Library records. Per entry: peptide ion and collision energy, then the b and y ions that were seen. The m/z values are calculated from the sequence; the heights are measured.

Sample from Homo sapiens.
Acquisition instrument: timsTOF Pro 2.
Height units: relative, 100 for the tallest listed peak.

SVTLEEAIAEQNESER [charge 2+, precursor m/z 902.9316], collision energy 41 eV
391.194 43 y3
401.239 53 b4
520.236 37 y4
530.282 46 b5
634.279 29 y5
659.325 32 b6
730.362 33 b7
762.338 38 y6
843.446 33 b8
891.380 30 y7
962.417 100 y8
1043.526 7 b10
1075.501 35 y9
1146.539 34 y10

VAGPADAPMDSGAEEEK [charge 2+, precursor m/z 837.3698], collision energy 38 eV
405.198 49 y3
511.251 73 b6
582.288 89 b7
749.331 56 y7
864.358 58 y8
995.399 66 y9
1092.451 100 y10
1163.489 43 y11
1446.605 67 y14
1503.627 47 y15

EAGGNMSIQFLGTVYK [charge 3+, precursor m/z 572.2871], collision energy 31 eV
310.176 52 y2
409.245 46 y3
429.173 52 b5
510.292 50 y4
560.213 51 b6
567.314 100 y5
647.245 31 b7
680.398 90 y6
760.329 65 b8
827.466 34 y7
888.388 24 b9
955.525 50 y8

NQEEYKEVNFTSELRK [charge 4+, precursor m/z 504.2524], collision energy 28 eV
416.298 42 y3
440.748 45 y7^2+
497.769 100 y8^2+
545.341 44 y4
611.825 75 y10^2+
632.373 35 y5
733.420 43 y6
792.352 49 b6
880.489 23 y7
994.532 38 y8
1134.506 48 b9

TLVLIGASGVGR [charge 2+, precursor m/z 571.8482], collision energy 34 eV
215.139 29 b2
314.207 31 b3
331.209 23 y3
388.230 25 y4
427.292 6 b4
475.262 10 y5
540.376 12 b5
546.299 16 y6
603.321 100 y7
716.405 40 y8
829.489 82 y9
928.557 22 y10

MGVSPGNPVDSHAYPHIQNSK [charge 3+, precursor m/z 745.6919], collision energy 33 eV
348.188 37 y3
375.170 89 b4
412.225 100 y7^2+
476.246 50 y4
493.756 29 y8^2+
529.275 63 y9^2+
706.817 58 b14^2+
726.389 52 y6
796.894 66 y14^2+
823.442 41 y7
882.427 14 y16^2+
930.953 68 y17^2+
974.469 91 y18^2+
986.505 45 y8
1052.514 51 y20^2+
1057.542 39 y9

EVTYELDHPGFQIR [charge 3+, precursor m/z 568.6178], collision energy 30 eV
493.229 64 b4
541.791 86 y9^2+
606.312 53 y10^2+
620.352 28 y5
622.272 42 b5
687.844 81 y11^2+
717.404 100 y6
738.367 77 y12^2+
787.902 38 y13^2+
854.463 51 y7
969.490 29 y8